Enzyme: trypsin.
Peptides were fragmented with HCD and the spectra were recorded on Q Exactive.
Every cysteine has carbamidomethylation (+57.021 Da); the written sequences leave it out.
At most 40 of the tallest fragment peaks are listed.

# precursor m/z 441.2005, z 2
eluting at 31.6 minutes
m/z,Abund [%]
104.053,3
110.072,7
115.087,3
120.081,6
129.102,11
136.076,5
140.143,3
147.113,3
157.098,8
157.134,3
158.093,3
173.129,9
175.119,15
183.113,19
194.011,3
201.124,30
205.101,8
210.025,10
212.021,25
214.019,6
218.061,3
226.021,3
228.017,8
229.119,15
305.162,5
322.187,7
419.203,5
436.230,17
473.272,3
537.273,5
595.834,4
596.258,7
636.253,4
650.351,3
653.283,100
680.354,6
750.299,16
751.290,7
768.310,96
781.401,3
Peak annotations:
175.119 → y1 +R
322.187 → y2 +F
436.230 → y3 +N
596.258 → y4 +C
653.283 → y5 +G
768.310 → y6 +D
229.119 → b2 +LD
158.093 → y1-NH3
305.162 → y2-NH3
419.203 → y3-NH3
636.253 → y5-NH3
750.299 → y6-H2O
751.290 → y6-NH3
201.124 → a2
218.061 → internal GC
120.081 → imm F
Call: LDGCNFR (prob. 99%)
Modified residues: only the fixed ones | Monoisotopic mass: 880.3861 Da | Error: +0.4 ppm | Intensity explained: 67% | Bonds covered: 6 of 6 | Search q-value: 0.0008 | Residues the ladder does not order: none